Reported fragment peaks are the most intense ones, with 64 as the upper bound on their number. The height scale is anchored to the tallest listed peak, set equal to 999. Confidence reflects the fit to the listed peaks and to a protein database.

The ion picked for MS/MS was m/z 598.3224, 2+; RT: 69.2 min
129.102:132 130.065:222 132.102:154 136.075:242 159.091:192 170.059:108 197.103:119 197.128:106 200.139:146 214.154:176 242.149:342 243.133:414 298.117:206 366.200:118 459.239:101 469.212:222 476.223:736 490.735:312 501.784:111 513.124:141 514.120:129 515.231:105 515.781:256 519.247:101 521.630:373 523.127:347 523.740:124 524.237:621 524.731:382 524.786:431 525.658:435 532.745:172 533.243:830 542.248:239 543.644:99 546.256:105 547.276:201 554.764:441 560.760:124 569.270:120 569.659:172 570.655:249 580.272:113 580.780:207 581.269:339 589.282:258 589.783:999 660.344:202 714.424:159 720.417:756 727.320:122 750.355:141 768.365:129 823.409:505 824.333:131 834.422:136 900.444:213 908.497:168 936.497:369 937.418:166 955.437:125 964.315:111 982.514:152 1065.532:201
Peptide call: GRFDVRWIF
How sure: 99%
Mods: none
Theoretical neutral mass: 1194.6298 Da
Precursor mass error: +0.4 ppm
Intensity explained: 16%
Backbone bonds with an ion: 5 of 8
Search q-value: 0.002
Observed mass: 1194.630 Da
Residues the ladder does not order: G1-R2, F3-D4, V5-R6
Annotated peaks:
y5	720.417
b4	476.223
b8 2+	515.781
b7-NH3	900.444
immonium W	159.091
y7	982.514
b2-NH3	197.103
b6 2+	366.200
b7 2+	459.239

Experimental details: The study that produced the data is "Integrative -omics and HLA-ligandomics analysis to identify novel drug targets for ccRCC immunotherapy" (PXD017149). Material from Homo sapiens was analysed. Experimental condition: material: tumor tissue; clinical group: clear cell renal cell carcinoma; extract: HLA class I peptides (W6/32 immunoprecipitation). Sample preparation did not include digestion with a protease. Instrument: LTQ Orbitrap, HCD.